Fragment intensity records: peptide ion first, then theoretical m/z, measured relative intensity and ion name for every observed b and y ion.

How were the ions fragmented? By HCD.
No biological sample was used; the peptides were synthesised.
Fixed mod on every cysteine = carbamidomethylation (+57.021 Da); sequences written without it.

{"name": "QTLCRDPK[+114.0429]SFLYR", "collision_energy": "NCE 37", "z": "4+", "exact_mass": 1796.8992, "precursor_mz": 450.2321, "ions": [[175.119,61,"y1"],[338.182,100,"y2"],[343.198,5,"b3"],[436.208,13,"b7²⁺"],[451.266,90,"y3"],[512.782,13,"y7²⁺"],[598.335,43,"y4"],[648.346,3,"y9²⁺"],[659.329,20,"b5"],[685.367,94,"y5"],[728.362,12,"y10²⁺"],[774.356,8,"b6"],[871.409,47,"b7"],[927.505,8,"y6"]]}

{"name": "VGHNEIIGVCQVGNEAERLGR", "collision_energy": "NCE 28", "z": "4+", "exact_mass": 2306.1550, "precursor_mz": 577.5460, "ions": [[157.097,2,"b2"],[175.119,2,"y1"],[294.156,1,"b3"],[325.666,3,"b6²⁺"],[351.206,2,"y6²⁺"],[408.199,1,"b4"],[410.719,4,"b8²⁺"],[415.728,1,"y7²⁺"],[460.253,3,"b9²⁺"],[463.561,21,"y12³⁺"],[472.749,4,"y8²⁺"],[496.584,2,"y13³⁺"],[501.260,70,"y9²⁺"],[537.242,9,"b5"],[540.269,2,"b10²⁺"],[550.794,53,"y10²⁺"],[553.286,4,"y15³⁺"],[604.298,2,"b11²⁺"],[614.823,56,"y11²⁺"],[650.326,26,"b6"],[682.343,2,"b13²⁺"],[694.839,100,"y12²⁺"],[744.373,12,"y13²⁺"],[763.410,11,"b7"],[772.884,45,"y14²⁺"],[820.431,29,"b8"],[829.426,6,"y15²⁺"],[919.500,15,"b9"],[1079.530,2,"b10"],[1207.589,1,"b11"]]}

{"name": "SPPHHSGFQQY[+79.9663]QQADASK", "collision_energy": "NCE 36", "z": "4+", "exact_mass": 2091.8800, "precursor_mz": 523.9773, "ions": [[147.113,54,"y1"],[185.092,43,"b2"],[234.145,64,"y2"],[305.182,61,"y3"],[350.662,6,"b7²⁺"],[420.209,66,"y4"],[424.196,7,"b8²⁺"],[488.225,60,"b9²⁺"],[491.246,100,"y5"],[552.255,63,"b10²⁺"],[556.263,7,"b5"],[619.305,30,"y6"],[673.769,36,"b11²⁺"],[737.799,7,"b12²⁺"],[747.363,9,"y7"],[847.385,27,"b8"],[975.443,35,"b9"]]}

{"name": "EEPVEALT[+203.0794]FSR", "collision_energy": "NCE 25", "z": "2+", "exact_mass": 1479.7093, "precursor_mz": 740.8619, "ions": [[175.119,2,"y1"],[259.092,50,"b2"],[262.151,7,"y2"],[356.145,9,"b3"],[409.219,24,"y3"],[455.214,7,"b4"],[584.256,7,"b5"],[611.819,100,"y9²⁺"],[655.293,10,"b6"],[713.346,21,"y4"],[768.377,6,"b7"],[826.430,25,"y5"],[897.468,40,"y6"],[1026.510,52,"y7"],[1125.579,10,"y8"],[1222.631,67,"y9"]]}